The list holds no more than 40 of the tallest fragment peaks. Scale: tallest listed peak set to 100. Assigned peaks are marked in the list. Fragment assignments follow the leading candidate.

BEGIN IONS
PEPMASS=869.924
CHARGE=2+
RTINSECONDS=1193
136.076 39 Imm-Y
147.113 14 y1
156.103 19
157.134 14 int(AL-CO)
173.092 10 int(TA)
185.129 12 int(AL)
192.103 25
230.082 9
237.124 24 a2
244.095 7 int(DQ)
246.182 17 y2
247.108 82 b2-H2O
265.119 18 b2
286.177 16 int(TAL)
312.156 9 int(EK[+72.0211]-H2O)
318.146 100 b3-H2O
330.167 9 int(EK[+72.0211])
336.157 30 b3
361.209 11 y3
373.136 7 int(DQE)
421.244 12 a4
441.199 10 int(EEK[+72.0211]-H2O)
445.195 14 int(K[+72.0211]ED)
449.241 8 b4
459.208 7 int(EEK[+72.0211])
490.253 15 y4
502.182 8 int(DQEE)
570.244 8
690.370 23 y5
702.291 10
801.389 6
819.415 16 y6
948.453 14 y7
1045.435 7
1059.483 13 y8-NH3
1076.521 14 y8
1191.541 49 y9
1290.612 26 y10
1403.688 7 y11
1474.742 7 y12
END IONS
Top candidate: YTALVDQEEK[+72.0211]EDVK
Confidence: 0.90
PTMs: lactylation on K10; Molecular formula: C75H119N17O30; Intensity explained: 89%; Backbone bonds with an ion: 12 of 13; Measured neutral mass: 1737.833 Da

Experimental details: organism=Mus musculus. The protein sample was treated with trypsin for digestion. Fragment spectra were generated by HCD and measured on Q Exactive Plus.